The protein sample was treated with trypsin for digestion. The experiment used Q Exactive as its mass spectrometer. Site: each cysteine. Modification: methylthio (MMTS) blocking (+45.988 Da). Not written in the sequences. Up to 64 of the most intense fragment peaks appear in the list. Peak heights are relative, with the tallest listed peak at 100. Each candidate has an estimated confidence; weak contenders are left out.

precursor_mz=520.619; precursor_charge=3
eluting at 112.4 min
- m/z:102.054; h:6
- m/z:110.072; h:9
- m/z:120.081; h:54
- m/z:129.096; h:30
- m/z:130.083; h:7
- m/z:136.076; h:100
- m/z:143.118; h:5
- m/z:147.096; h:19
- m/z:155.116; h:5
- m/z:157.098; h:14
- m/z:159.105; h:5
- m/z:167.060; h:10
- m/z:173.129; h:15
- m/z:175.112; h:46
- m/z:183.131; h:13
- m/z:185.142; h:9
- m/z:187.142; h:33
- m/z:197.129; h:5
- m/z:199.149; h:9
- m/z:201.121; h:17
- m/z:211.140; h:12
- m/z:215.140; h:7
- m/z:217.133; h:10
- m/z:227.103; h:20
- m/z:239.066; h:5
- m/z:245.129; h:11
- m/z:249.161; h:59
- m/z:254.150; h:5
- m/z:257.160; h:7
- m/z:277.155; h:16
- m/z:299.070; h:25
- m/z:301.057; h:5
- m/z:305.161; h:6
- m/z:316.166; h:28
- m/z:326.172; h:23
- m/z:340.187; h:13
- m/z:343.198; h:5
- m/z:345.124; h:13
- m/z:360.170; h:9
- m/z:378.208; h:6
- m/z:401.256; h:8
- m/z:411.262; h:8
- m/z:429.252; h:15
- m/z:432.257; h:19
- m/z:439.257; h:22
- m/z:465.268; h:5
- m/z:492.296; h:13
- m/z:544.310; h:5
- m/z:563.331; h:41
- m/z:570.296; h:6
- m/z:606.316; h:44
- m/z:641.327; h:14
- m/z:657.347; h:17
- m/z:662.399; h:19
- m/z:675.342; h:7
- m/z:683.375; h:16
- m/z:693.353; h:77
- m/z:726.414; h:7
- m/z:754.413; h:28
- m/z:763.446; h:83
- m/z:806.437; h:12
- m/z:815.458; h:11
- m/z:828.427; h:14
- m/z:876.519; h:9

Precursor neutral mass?
Subtract 1.00728 from the m/z and multiply the result by 3: 1558.835 Da.

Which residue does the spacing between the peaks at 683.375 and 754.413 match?
Taking the difference yields 71.038, in agreement with alanine (A), residue mass 71.037.

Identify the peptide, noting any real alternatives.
{"IPEVPFALSSSSAVR": "secure, 99%"}

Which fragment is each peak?
imm E at 102.054, imm F at 120.081, y2-NH3 at 257.160, int. PFA at 316.166, int. PEV at 326.172, b3 at 340.187, a4 at 411.262, int. PFAL at 429.252, y4 at 432.257, b4 at 439.257, int. PEVPF at 570.296, y6 at 606.316, int. PEVPFA at 641.327, y7-H2O at 675.342, b6 at 683.375, y7 at 693.353, a7 at 726.414, b7 at 754.413, y8 at 806.437
Likely also present: YLTVAAVFR, charge 2, m/z 520.30; its peaks: b2 at 277.155, y4 at 492.296, y5 at 563.331, y6 at 662.399, y7 at 763.446